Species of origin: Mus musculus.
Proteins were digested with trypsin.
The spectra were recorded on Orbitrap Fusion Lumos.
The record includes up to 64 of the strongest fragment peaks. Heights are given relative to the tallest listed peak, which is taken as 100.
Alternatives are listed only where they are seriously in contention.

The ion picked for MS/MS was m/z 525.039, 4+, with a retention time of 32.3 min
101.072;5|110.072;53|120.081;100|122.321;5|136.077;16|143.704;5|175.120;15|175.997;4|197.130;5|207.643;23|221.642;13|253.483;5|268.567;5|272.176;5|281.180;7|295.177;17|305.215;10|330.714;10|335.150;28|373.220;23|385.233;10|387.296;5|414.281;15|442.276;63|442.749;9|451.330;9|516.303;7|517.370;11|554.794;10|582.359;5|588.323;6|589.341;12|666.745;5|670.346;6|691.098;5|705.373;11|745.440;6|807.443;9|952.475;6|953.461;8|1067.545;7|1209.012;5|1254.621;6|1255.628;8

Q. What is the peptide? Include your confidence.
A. [+304.2071]-HFVGMLPEK[+304.2071]DC[+57.0215]R
Est. probability: 0.99

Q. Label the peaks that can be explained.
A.
ion	m/z
y1	175.120
y2	335.150
y6(2+)	554.794
y9(2+)	705.373
b1	442.276
b1(2+)	221.642
b2	589.341
b2(2+)	295.177
b4	745.440
b4(2+)	373.220
b10(3+)	588.323
a1	414.281
imm H	110.072
imm F	120.081
intact tag	305.215